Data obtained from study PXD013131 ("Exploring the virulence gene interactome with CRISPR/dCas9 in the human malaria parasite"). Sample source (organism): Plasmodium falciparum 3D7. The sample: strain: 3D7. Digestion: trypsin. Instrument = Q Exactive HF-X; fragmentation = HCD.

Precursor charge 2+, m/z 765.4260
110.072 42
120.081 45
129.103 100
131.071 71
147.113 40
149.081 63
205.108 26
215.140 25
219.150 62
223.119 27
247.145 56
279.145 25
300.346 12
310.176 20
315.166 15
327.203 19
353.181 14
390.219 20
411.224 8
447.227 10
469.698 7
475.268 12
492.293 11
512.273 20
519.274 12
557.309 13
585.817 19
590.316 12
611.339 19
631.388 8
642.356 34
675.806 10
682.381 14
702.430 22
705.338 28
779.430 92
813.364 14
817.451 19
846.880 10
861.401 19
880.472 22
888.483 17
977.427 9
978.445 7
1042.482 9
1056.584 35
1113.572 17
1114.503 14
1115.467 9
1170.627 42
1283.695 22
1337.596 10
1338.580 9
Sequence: FVLGGPAADAGLTGRK
Confidence: 99%
Alternative assignments: nothing close
Molecular formula: C68H112N20O20
Bond coverage: 10 of 15
From protein: S-adenosylmethionine synthase (PF3D7_0922200, Q7K6A4)
Taxon: Plasmodium falciparum
Neutral mass: 1528.837 Da
Order not shown by the fragments: F1-V2, P6-A7, G11-T13, G14-R15
Assignments: 120.081 [imm F], 129.103 [y1-H2O], 147.113 [y1], 219.150 [a2], 247.145 [b2], 327.203 [internal-VLGG], 557.309 [y12²⁺], 585.817 [y13²⁺], 631.388 [y6], 642.356 [b7], 702.430 [y7], 817.451 [y8], 888.483 [y9], 1056.584 [y11], 1170.627 [b13], 1283.695 [y14]